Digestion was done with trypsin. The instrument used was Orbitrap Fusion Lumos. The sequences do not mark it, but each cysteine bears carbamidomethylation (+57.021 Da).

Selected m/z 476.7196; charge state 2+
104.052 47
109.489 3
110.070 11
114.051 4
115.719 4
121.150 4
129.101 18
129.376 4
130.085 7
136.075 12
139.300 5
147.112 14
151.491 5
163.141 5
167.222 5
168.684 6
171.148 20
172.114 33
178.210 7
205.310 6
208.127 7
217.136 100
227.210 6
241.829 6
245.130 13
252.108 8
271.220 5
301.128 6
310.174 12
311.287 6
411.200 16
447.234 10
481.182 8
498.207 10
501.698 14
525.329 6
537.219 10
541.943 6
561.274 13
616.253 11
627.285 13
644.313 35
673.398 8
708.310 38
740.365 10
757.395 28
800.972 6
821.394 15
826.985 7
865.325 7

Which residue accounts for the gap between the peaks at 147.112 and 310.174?
A gap of 163.062 fits tyrosine (Y), residue mass 163.063.

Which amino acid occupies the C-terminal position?
Residue: lysine (K).

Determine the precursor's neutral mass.
951.425 Da = 2 × (m/z − 1.00728).

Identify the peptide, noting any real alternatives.
MLM(ox)NHYK, probability 0.99

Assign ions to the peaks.
mz,ion
147.112,y1
310.174,y2
447.234,y3
561.274,y4
708.310,y5
821.394,y6
411.200,y6(2+)
245.130,b2
129.101,y1-H2O
130.085,y1-NH3
644.313,y5-CH4SO
757.395,y6-CH4SO
217.136,a2
252.108,int NH
301.128,int HY
104.052,imm. M
110.070,imm. H
136.075,imm. Y

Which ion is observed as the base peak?
The peak at m/z 217.136 belongs to a2, i.e. the first 2 residues (ML), charge 1+, minus CO.

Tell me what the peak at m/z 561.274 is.
The signal at m/z 561.274 is annotated y4: the last 4 residues (NHYK), charge 1+.